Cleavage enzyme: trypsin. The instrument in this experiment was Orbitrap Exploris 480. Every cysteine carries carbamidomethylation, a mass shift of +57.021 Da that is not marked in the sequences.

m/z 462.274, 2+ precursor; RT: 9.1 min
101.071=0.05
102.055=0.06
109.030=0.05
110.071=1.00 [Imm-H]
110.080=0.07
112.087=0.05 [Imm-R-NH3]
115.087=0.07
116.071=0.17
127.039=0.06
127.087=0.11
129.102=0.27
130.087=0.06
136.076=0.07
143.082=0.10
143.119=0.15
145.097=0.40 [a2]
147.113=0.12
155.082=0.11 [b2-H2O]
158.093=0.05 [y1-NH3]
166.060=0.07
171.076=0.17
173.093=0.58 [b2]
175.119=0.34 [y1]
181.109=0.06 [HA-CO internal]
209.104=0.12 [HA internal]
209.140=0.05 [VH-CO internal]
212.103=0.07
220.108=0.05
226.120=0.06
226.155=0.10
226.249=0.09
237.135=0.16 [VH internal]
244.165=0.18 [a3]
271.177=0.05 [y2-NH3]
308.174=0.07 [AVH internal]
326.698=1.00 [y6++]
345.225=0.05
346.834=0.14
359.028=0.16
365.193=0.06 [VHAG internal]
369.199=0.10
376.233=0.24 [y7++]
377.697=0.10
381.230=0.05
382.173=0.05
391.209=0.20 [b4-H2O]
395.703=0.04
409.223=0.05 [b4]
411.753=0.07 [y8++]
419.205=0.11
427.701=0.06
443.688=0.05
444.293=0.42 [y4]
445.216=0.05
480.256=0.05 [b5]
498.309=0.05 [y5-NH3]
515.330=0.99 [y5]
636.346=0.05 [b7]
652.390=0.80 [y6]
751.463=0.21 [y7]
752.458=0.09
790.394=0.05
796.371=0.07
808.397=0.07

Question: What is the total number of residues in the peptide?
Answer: Length: 9 residues.

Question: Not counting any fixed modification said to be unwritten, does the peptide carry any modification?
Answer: No modification to report.

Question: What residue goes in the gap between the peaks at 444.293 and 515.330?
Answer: Peak-to-peak difference 71.037; matches alanine (A), residue mass 71.037.

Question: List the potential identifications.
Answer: {"TAVHAGVIR": "secure, 99%"}

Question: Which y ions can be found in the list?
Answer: y1, y4, y5, y6, y7 and y8.

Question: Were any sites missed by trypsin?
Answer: None.